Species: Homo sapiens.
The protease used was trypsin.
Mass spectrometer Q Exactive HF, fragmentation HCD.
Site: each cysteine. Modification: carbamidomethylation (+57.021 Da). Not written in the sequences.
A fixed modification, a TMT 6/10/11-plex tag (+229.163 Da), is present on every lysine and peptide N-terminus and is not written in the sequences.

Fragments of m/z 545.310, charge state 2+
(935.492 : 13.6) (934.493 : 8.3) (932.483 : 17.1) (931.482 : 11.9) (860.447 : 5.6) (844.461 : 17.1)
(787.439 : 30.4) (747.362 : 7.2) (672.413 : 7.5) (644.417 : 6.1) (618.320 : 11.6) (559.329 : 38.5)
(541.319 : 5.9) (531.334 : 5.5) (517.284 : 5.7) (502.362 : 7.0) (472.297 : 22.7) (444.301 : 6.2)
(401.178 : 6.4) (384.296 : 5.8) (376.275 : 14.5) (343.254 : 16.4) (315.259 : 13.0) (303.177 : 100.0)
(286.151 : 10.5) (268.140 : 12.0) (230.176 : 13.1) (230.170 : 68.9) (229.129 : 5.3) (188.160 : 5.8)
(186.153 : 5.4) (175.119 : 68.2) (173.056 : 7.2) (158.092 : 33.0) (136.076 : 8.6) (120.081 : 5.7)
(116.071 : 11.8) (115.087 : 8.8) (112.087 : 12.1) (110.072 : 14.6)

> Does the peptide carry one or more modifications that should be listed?
None to report.

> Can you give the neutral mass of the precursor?
1088.605 Da = 2 × (m/z − 1.00728).

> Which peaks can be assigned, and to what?
175.119 = y1 | 303.177 = y3 | 618.320 = y6 | 747.362 = y7 | 343.254 = b1 | 472.297 = b2 | 559.329 = b3 | 672.413 = b4 | 787.439 = b5 | 844.461 = b6 | 158.092 = y1-NH3 | 229.129 = y2-NH3 | 286.151 = y3-NH3 | 401.178 = y4-NH3 | 541.319 = b3-H2O | 315.259 = a1 | 444.301 = a2 | 531.334 = a3 | 644.417 = a4 | 173.056 = int. DG | 112.087 = R-NH3 immonium | 230.170 = intact tag

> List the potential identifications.
LESIDGAR
Estimated confidence: 99%

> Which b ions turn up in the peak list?
b1, b2, b3, b4, b5 and b6.

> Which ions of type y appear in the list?
y1, y3, y6 and y7.

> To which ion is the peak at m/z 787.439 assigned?
That peak, m/z 787.439, is b5: the first 5 residues (LESID), charge 1+.

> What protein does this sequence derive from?
Glutamine amidotransferase-like class 1 domain-containing protein 1 (GATD1, Q8NB37), residues 78 to 85.